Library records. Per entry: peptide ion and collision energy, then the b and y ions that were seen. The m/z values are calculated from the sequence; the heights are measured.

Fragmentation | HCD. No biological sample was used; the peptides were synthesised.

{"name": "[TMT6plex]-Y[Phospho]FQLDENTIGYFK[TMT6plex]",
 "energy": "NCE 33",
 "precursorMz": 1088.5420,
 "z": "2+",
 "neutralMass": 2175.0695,
 "masses": [376.276,473.200,523.344,620.268,686.407,743.429,748.327,856.513,861.411,957.561,976.438,1071.604,1105.480,1200.646,1219.523,1315.673,1428.757,1433.655,1703.884],
 "heights": [72.0,60.0,59.0,26.0,25.0,100.0,47.0,23.0,27.0,20.0,73.0,29.0,27.0,43.0,19.0,30.0,21.0,10.0,17.0],
 "annotation": ["y1","b1","y2","b2","y3","y4","b3","y5","b4","y6","b5","y7","b6","y8","b7","y9","y10","b9","y12"]}

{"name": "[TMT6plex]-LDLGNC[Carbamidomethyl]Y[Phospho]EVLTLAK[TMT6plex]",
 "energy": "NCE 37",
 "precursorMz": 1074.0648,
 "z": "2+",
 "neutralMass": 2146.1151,
 "masses": [343.254,376.276,447.313,458.281,560.397,571.365,628.387,661.445,742.430,774.529,873.597,902.460,1245.669,1274.533,1373.601,1486.685],
 "heights": [32.0,91.0,38.0,100.0,28.0,25.0,14.0,39.0,19.0,26.0,8.0,7.0,5.0,16.0,9.0,10.0],
 "annotation": ["b1","y1","y2","b2","y3","b3","b4","y4","b5","y5","y6","b6","y8","b8","b9","b10"]}

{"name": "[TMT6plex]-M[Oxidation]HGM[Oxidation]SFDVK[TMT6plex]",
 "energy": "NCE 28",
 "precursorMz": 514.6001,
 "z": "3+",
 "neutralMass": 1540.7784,
 "masses": [238.176,257.636,286.147,359.664,369.223,376.276,377.206,403.180,412.739,475.344,476.715,534.228,571.286,583.297,583.762,590.371,718.321,737.440,805.353,824.472,971.507],
 "heights": [1.0,7.0,33.0,64.0,3.0,81.0,2.0,41.0,2.0,66.0,13.0,76.0,8.0,2.0,9.0,100.0,3.0,22.0,3.0,26.0,1.0],
 "annotation": ["y2²⁺","b2²⁺","b3²⁺","b4²⁺","y4²⁺","y1","b1","b5²⁺","y5²⁺","y2","b6²⁺","b7²⁺","b3","y8²⁺","b8²⁺","y3","b4","y4","b5","y5","y6"]}

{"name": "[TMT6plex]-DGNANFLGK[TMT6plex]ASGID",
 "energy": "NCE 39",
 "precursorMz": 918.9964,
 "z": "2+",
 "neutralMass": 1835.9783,
 "masses": [345.197,402.219,516.262,587.299,688.390,701.342,723.909,767.425,795.936,819.477,848.410,852.478,876.499,961.494,989.583,1018.516,1136.651,1250.694,1321.731,1492.796],
 "heights": [97.0,28.0,76.0,42.0,64.0,100.0,28.0,33.0,43.0,17.0,68.0,15.0,55.0,34.0,17.0,21.0,9.0,6.0,5.0,6.0],
 "annotation": ["b1","b2","b3","b4","b9²⁺","b5","b10²⁺","b11²⁺","b12²⁺","y6","b6","b13²⁺","y7","b7","y8","b8","y9","y10","y11","y13"]}

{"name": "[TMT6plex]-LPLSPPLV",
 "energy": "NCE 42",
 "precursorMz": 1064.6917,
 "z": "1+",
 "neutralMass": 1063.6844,
 "masses": [231.170,328.223,343.254,425.276,440.307,553.391,640.423],
 "heights": [10.0,33.0,100.0,46.0,23.0,15.0,5.0],
 "annotation": ["y2","y3","b1","y4","b2","b3","b4"]}

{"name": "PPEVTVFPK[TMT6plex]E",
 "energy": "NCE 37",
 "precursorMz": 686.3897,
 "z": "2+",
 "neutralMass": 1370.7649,
 "masses": [148.060,195.113,324.155,423.224,505.318,524.271,602.371,623.340,637.863,749.440,770.408,848.508,949.556,1048.624,1177.667,1274.719],
 "heights": [3.0,7.0,19.0,12.0,7.0,6.0,100.0,4.0,1.0,62.0,4.0,16.0,26.0,10.0,6.0,5.0],
 "annotation": ["y1","b2","b3","b4","y2","b5","y3","b6","y9²⁺","y4","b7","y5","y6","y7","y8","y9"]}

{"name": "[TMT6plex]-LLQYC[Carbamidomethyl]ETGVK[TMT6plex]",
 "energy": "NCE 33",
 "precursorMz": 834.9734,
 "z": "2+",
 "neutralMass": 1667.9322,
 "masses": [343.254,376.276,456.338,475.344,532.366,584.397,633.413,747.460,762.456,907.491,922.487,1036.533,1085.550,1137.581,1194.603,1213.608,1293.671,1326.693],
 "heights": [100.0,76.0,64.0,10.0,29.0,52.0,29.0,17.0,12.0,7.0,20.0,10.0,21.0,6.0,6.0,12.0,7.0,13.0],
 "annotation": ["b1","y1","b2","y2","y3","b3","y4","b4","y5","b5","y6","b6","y7","b7","b8","y8","b9","y9"]}

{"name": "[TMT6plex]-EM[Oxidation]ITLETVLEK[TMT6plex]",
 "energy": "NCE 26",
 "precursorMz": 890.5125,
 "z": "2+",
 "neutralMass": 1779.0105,
 "masses": [359.213,376.276,505.318,618.402,619.332,818.518,947.561,962.507,1060.645,1161.693],
 "heights": [50.0,100.0,50.0,50.0,25.0,50.0,50.0,25.0,25.0,50.0],
 "annotation": ["b1","y1","y2","y3","b3","y5","y6","b6","y7","y8"]}

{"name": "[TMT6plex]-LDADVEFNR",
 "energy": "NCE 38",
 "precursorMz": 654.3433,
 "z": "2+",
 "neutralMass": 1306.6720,
 "masses": [175.119,289.162,343.254,436.230,458.281,529.318,565.273,644.345,664.341,743.414,779.368,850.405,872.456,965.432,1019.525,1133.568],
 "heights": [48.0,7.0,24.0,35.0,49.0,10.0,7.0,100.0,82.0,29.0,9.0,35.0,45.0,22.0,10.0,10.0],
 "annotation": ["y1","y2","b1","y3","b2","b3","y4","b4","y5","b5","y6","y7","b6","y8","b7","b8"]}

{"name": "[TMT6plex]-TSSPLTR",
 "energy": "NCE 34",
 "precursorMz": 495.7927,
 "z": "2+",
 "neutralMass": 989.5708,
 "masses": [175.119,276.167,331.218,418.250,486.303,505.282,573.336,602.335,660.367,715.419,816.466],
 "heights": [100.0,7.0,19.0,11.0,16.0,75.0,8.0,1.0,21.0,61.0,31.0],
 "annotation": ["y1","y2","b1","b2","y4","b3","y5","b4","y6","b5","b6"]}

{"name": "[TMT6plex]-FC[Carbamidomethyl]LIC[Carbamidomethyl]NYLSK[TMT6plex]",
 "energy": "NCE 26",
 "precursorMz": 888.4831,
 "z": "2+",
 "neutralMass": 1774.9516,
 "masses": [376.276,377.239,463.308,537.269,576.392,650.353,739.455,763.437,853.498,923.468,1013.529,1037.511,1126.613,1200.574,1239.697,1313.658,1399.728,1400.690],
 "heights": [57.0,73.0,85.0,46.0,45.0,73.0,28.0,100.0,38.0,27.0,100.0,25.0,46.0,31.0,24.0,36.0,42.0,35.0],
 "annotation": ["y1","b1","y2","b2","y3","b3","y4","b4","y5","b5","y6","b6","y7","b7","y8","b8","y9","b9"]}

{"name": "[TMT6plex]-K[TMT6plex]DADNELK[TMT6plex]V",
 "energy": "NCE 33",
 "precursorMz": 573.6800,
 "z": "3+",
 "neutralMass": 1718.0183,
 "masses": [118.086,294.218,294.718,351.731,387.250,444.763,475.344,501.785,566.306,566.806,587.428,588.428,622.848,702.455,717.471,831.514,888.519,946.541,1017.578,1131.605,1132.605,1244.689],
 "heights": [3.0,6.0,1.0,68.0,9.0,100.0,17.0,15.0,45.0,21.0,2.0,18.0,13.0,2.0,5.0,27.0,3.0,3.0,9.0,2.0,3.0,2.0],
 "annotation": ["y1","b1²⁺","y3²⁺","b2²⁺","b3²⁺","b4²⁺","y2","b5²⁺","b6²⁺","y8²⁺","b1","y3","b7²⁺","b2","y4","y5","b4","y6","y7","b6","y8","b7"]}

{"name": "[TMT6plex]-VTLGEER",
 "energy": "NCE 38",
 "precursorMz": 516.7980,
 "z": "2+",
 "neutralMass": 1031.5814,
 "masses": [175.119,304.162,329.239,430.286,433.204,490.226,543.370,600.392,603.310,704.357,729.434,858.477],
 "heights": [96.0,100.0,37.0,32.0,2.0,10.0,23.0,35.0,9.0,29.0,66.0,22.0],
 "annotation": ["y1","y2","b1","b2","y3","y4","b3","b4","y5","y6","b5","b6"]}

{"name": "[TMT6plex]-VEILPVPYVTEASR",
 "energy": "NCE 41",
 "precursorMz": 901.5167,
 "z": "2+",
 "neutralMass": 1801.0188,
 "masses": [175.119,262.151,329.239,333.188,458.281,462.231,563.278,571.365,662.347,684.449,781.502,825.410,880.570,922.463,1021.531,1118.584,1140.687,1231.668,1344.752,1473.795,1627.914],
 "heights": [15.0,2.0,27.0,13.0,100.0,4.0,4.0,49.0,4.0,39.0,7.0,2.0,18.0,17.0,3.0,41.0,1.0,14.0,9.0,10.0,2.0],
 "annotation": ["y1","y2","b1","y3","b2","y4","y5","b3","y6","b4","b5","y7","b6","y8","y9","y10","b8","y11","y12","y13","b13"]}